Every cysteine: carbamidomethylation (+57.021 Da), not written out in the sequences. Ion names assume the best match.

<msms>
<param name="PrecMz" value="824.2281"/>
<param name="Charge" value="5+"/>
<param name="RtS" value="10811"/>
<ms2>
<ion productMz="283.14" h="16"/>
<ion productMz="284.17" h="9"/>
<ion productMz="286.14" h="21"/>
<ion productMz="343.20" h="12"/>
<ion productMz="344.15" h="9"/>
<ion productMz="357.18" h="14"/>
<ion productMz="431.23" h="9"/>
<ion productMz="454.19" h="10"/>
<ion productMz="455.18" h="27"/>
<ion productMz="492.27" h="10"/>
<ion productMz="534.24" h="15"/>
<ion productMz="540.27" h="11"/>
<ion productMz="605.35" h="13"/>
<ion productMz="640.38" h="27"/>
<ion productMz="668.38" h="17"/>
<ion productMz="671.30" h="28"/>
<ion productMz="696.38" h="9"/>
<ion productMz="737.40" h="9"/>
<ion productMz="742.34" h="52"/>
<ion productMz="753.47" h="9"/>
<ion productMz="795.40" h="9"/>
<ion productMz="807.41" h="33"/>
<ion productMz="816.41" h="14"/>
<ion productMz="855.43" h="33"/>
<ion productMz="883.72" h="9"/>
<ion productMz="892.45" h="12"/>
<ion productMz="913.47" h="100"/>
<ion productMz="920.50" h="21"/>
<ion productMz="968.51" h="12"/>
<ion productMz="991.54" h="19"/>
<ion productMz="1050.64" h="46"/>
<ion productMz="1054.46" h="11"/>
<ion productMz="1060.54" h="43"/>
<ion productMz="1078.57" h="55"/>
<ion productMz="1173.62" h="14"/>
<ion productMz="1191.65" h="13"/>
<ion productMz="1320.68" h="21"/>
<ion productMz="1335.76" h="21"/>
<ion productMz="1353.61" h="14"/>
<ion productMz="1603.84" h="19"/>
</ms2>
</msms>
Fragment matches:
y2	284.17
y4	492.27
y5	605.35
y7	807.41
y8	920.50
y9	991.54
y10	1078.57
y11	1191.65
y14(2+)	737.40
int. PNA	283.14
int. VAD	286.14
int. ALSA	343.20
int. VADA	357.18
Best candidate: [+43.0058]-GSAQVKGHGKKVADALTNAVAHVDDMPNALSALSDLHAHK (90%)
Mods: carbamylation on the N-terminus
Mass error: +2.9 ppm
Backbone bonds with an ion: 9 of 39
Protein: Hemoglobin subunit alpha (HBA1, P69905)
Order not shown by the fragments: G1-M26, P27-A29, S34-D35, H37-A38, H39-K40

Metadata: Taxon: Homo sapiens. The sample: material: colon mucosa biopsy; clinical group: rheumatoid arthritis, gastrointestinal healthy; method: label-free LC-MS/MS, Q Exactive Plus, positive DDA. Which fragmentation method? HCD.